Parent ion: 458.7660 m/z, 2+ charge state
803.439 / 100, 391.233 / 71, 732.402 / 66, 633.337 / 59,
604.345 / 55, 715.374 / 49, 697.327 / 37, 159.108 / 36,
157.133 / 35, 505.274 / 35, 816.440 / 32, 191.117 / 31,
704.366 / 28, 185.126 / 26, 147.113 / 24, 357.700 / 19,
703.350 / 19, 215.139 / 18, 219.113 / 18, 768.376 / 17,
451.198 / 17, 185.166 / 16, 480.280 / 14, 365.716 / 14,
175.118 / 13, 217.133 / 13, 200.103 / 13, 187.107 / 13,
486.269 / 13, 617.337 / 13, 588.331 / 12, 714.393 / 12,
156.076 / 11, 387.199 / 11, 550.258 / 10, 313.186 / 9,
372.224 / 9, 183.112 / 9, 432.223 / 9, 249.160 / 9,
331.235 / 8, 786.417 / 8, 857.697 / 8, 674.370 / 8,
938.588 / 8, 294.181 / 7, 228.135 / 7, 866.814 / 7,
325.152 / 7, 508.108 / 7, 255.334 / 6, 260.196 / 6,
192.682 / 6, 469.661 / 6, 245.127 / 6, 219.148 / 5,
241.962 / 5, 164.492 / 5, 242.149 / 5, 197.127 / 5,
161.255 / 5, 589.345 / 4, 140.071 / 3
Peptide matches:
- LAQVNPFK 99%
Formula: C43H69N11O11
Monoisotopic mass: 915.5178 Da
Mass error: -0.4 ppm
Share of listed intensity explained: 45%
Bond coverage: 7 of 7
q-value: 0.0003
Precursor neutral mass: 915.517 Da
What each peak is:
  147.113 y1
  294.181 y2
  391.233 y3
  505.274 y4
  604.345 y5
  732.402 y6
  803.439 y7
  185.126 b2
  313.186 b3
  715.374 y6-NH3
  786.417 y7-NH3
  157.133 a2
  200.103 int. AQ
  217.133 int. PF-CO
  228.135 int. QV
  245.127 int. PF

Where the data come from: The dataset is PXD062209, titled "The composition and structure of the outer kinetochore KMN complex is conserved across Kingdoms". Origin (species): Arabidopsis thaliana. Sample details: material: cell suspension culture; extract: GSrhino affinity purification, on-bead digest. The protein sample was treated with trypsin for digestion. These spectra were measured on Q Exactive.